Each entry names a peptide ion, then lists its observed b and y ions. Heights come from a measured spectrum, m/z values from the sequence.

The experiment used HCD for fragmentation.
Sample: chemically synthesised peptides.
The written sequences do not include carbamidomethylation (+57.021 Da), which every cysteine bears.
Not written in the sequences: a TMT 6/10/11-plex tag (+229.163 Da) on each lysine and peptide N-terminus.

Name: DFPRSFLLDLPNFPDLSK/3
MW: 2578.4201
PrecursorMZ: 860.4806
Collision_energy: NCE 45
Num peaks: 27
345.197 490 b1+
373.213 80 b4++
376.276 470 y1+
394.739 30 y5++
416.729 40 b5++
463.308 569 y2+
490.264 100 b6++
492.266 340 b2+
546.806 90 b7++
576.392 559 y3+
603.348 110 b8++
660.861 999 b9++
691.419 300 y4+
717.403 50 b10++
744.419 20 y11++
745.419 40 b4+
765.930 20 b11++
788.472 529 y5+
822.951 30 b12++
935.540 100 y6+
979.520 40 b6+
1049.583 40 y7+
1092.604 80 b7+
1146.636 50 y8+
1205.688 40 b8+
1320.715 440 b9+
1433.799 20 b10+

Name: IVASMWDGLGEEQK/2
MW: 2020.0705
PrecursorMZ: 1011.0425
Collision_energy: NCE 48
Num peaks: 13
343.254 999 b1+
376.276 240 y1+
442.323 509 b2+
504.334 90 y2+
513.360 350 b3+
600.392 260 b4+
633.377 50 y3+
731.432 50 b5+
819.441 40 y5+
989.547 20 y7+
1032.539 40 b7+
1089.560 20 b8+
1104.573 10 y8+

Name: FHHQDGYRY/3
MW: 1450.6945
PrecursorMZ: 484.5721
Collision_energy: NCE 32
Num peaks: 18
182.081 60 y1+
257.652 20 b2++
326.182 110 b3++
338.182 30 y2+
377.239 330 b1+
390.211 120 b4++
447.725 80 b5++
469.709 280 y7++
476.235 50 b6++
501.246 20 y3+
514.298 999 b2+
538.239 30 y8++
557.767 20 b7++
558.267 380 y4+
651.356 140 b3+
673.294 390 y5+
801.353 519 y6+
938.411 50 y7+

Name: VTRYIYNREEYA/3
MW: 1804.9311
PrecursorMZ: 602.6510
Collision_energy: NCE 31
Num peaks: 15
253.118 565 y2+
293.697 738 b3++
329.239 130 b1+
375.229 174 b4++
430.286 130 b2+
431.771 217 b5++
513.303 217 b6++
570.324 391 b7++
648.375 87 b8++
667.305 174 y5+
739.357 304 y11++
781.348 434 y6+
944.411 999 y7+
1057.495 348 y8+
1220.558 478 y9+

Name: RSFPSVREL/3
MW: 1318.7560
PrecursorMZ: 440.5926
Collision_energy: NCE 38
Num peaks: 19
132.102 157 y1+
193.639 313 b1++
237.155 294 b2++
310.690 118 b3++
350.703 215 y6++
359.216 78 b4++
386.271 39 b1+
402.732 529 b5++
417.246 78 y3+
452.266 196 b6++
473.303 39 b2+
516.314 176 y4+
603.346 999 y5+
620.372 20 b3+
700.399 725 y6+
804.457 59 b5+
847.467 78 y7+
903.525 20 b6+
934.499 59 y8+

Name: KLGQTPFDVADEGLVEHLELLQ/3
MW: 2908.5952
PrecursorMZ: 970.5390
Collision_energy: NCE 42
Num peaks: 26
147.076 90 y1+
260.160 50 y2+
294.218 40 b1++
350.760 50 b2++
379.270 80 b3++
443.300 290 b4++
493.824 350 b5++
542.350 10 b6++
587.428 120 b1+
615.884 90 b7++
673.398 999 b8++
700.512 40 b2+
722.932 250 b9++
757.534 40 b3+
758.450 180 b10++
815.964 360 b11++
880.485 130 b12++
881.473 30 y7+
885.592 110 b4+
908.996 360 b13++
965.538 110 b14++
986.640 100 b5+
1015.072 30 b15++
1079.593 30 b16++
1345.788 30 b8+
1444.856 10 b9+

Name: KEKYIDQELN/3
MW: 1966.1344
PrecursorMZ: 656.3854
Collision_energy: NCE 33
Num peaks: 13
133.061 476 y1+
246.145 167 y2+
294.218 48 b1++
358.739 48 b2++
537.368 48 b3++
587.428 24 b1+
618.900 143 b4++
675.442 119 b5++
716.471 24 b2+
732.955 619 b6++
796.984 357 b7++
861.506 999 b8++
918.048 119 b9++